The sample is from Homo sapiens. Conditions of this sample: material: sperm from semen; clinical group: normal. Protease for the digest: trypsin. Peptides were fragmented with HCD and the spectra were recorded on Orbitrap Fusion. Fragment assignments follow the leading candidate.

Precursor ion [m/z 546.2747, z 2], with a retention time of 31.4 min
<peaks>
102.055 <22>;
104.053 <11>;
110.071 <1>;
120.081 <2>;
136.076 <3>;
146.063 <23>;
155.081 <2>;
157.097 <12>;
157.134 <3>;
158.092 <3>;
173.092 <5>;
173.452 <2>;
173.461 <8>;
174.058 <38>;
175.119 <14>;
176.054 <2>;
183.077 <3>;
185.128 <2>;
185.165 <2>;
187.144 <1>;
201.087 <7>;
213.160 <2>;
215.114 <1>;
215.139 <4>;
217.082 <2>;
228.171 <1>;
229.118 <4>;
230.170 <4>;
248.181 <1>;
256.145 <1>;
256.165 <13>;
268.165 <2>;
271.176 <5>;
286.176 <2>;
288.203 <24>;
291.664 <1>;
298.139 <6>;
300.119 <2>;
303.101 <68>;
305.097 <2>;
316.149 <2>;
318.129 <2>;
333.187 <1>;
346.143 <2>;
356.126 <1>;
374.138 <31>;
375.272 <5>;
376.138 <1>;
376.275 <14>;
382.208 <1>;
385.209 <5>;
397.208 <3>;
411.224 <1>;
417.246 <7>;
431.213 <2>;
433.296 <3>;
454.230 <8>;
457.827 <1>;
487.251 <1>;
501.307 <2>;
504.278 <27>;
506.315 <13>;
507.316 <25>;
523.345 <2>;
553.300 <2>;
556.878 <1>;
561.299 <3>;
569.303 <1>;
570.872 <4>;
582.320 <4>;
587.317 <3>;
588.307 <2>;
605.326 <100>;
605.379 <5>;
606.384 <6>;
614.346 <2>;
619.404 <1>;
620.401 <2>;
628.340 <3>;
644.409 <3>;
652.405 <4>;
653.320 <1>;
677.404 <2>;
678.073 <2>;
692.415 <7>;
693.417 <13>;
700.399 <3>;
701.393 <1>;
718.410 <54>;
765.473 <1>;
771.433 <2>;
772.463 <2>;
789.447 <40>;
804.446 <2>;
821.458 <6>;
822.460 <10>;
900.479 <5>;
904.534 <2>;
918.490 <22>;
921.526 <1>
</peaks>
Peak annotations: [(376.275, "y1"), (718.410, "y4"), (789.447, "y5"), (918.490, "y6"), (174.058, "b1"), (303.101, "b2"), (374.138, "b3"), (700.399, "y4-H2O"), (900.479, "y6-H2O"), (356.126, "b3-H2O"), (146.063, "a1"), (346.143, "a3"), (102.055, "E immonium"), (104.053, "M immonium"), (230.170, "tag ion")]
Best candidate: [Acetyl]-MEANMPK[TMT6plex]
Confidence: 0.80
Precursor neutral mass: 1090.535 Da